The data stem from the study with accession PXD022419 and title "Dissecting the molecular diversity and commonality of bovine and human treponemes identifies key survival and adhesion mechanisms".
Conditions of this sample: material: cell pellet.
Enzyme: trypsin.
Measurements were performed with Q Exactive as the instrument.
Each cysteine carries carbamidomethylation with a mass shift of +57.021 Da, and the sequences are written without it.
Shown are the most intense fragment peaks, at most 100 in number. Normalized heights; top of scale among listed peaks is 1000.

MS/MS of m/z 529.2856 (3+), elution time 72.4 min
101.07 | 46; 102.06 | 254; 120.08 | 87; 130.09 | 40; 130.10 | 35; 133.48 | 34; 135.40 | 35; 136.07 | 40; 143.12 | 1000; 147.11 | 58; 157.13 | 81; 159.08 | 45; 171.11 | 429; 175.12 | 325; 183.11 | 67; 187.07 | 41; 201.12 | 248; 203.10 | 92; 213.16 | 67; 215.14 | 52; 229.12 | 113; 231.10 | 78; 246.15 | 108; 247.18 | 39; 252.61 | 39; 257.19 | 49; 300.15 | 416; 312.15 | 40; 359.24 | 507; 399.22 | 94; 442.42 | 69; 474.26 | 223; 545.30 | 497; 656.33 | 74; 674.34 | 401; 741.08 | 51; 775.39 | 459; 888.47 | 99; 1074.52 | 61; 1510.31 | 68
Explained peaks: 175.12 [y1 +R], 246.15 [y2 +A], 359.24 [y3 +I], 474.26 [y4 +D], 545.30 [y5 +A], 674.34 [y6 +E], 775.39 [y7 +T], 888.47 [y8 +I], 171.11 [b2 +GL], 300.15 [b3 +E], 399.22 [b4 +V], 656.33 [y6-H2O], 143.12 [a2], 159.08 [internal-AD-CO], 187.07 [internal-AD], 201.12 [internal-EV-CO], 203.10 [internal-TE-CO], 213.16 [internal-VL], 215.14 [internal-IT], 229.12 [internal-EV], 231.10 [internal-TE], 102.06 [E immonium]
Candidates, best first:
  GLEVLADITEADIAR [99%]
PTMs: none; Elemental formula: C68H116N18O25; Mass error: -0.6 ppm; Source protein: UPF0597 protein HMPREF9195_02031 (HMPREF9195_02031, A0AA87TFR5); Location: 91-105; Stretches of unproven order: G1-L2, L5-D7